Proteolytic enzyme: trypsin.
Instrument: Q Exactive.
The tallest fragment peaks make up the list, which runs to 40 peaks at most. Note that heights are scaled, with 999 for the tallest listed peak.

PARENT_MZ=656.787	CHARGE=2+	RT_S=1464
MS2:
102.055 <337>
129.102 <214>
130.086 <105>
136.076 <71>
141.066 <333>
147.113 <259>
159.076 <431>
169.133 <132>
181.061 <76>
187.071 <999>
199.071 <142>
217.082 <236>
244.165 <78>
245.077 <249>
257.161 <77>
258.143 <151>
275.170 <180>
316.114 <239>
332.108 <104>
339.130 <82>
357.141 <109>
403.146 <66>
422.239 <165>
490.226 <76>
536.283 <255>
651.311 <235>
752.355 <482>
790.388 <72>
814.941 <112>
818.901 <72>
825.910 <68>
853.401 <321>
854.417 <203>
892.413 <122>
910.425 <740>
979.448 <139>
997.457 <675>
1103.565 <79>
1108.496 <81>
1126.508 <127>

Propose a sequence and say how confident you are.
1. ADESGTTDNFQK (secure, 99%)

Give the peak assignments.
102.055,Imm-E
129.102,y1-H2O
130.086,y1-NH3
147.113,y1
159.076,a2
187.071,b2
199.071,internal ES-H2O
217.082,internal ES
245.077,internal DE
257.161,y2-H2O
258.143,y2-NH3
275.170,y2
316.114,b3
332.108,internal DES
403.146,b4
422.239,y3
490.226,y9-H2O^2
536.283,y4
651.311,y5
752.355,y6
853.401,y7
892.413,y8-H2O
910.425,y8
979.448,y9-H2O
997.457,y9
1108.496,y10-H2O
1126.508,y10

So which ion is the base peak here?
The ion b2 gives the peak at m/z 187.071; it corresponds to the first 2 residues (AD), charge 1+.

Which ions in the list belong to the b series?
b2, b3 and b4.